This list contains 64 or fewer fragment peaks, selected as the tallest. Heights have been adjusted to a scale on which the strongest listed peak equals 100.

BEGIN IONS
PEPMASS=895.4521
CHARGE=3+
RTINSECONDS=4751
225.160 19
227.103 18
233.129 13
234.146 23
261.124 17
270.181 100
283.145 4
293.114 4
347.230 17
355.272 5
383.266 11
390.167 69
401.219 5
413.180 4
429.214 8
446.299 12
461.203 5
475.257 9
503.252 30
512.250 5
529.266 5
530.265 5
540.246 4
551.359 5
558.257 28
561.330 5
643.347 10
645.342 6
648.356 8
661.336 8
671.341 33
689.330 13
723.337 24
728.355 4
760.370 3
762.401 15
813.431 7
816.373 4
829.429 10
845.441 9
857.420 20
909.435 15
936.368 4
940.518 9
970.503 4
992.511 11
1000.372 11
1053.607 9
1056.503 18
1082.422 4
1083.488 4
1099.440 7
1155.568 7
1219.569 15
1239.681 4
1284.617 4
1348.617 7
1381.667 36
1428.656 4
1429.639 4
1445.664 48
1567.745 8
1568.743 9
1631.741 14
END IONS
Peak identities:
234.146	y2
347.230	y3
446.299	y4
561.330	y5
648.356	y6
762.401	y7
909.435	y8
1056.503	y9
1219.569	y10
1348.617	y11
1445.664	y12
723.337	y12^2+
1631.741	y13
816.373	y13^2+
270.181	b3
383.266	b4
551.359	b6
940.518	b9
1053.607	b10
1239.681	b11
845.441	y8-CH4SO
992.511	y9-CH4SO
1155.568	y10-CH4SO
1284.617	y11-CH4SO
1381.667	y12-CH4SO
1428.656	y12-NH3
1567.745	y13-CH4SO
355.272	a4
227.103	internal PE
233.129	internal PY-CO
261.124	internal PY
293.114	internal YE
390.167	internal PYE
413.180	internal WPE
429.214	internal EIW
461.203	internal APYE
503.252	internal PYEI
558.257	internal PAPYE
671.341	internal PAPYEI
689.330	internal PYEIW
1568.743	y13-CH4SO iso1
Proposed sequence: GIVLPAPYEIWPEYFM[Oxidation]NSDVLSK - 99%
Mods: oxidation on M16; Cleavages seen: 16 of 22; Protein's organism: Galleria mellonella; Order not shown by the fragments: G1-V3, P5-A6, P7-E9, S22-K23

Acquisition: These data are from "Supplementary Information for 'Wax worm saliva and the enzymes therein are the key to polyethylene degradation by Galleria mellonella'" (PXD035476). The sample was sourced from Galleria mellonella. Conditions of this sample: material: saliva; time: larva; medium: beeswax. The protease used was trypsin. Recorded on Q Exactive HF.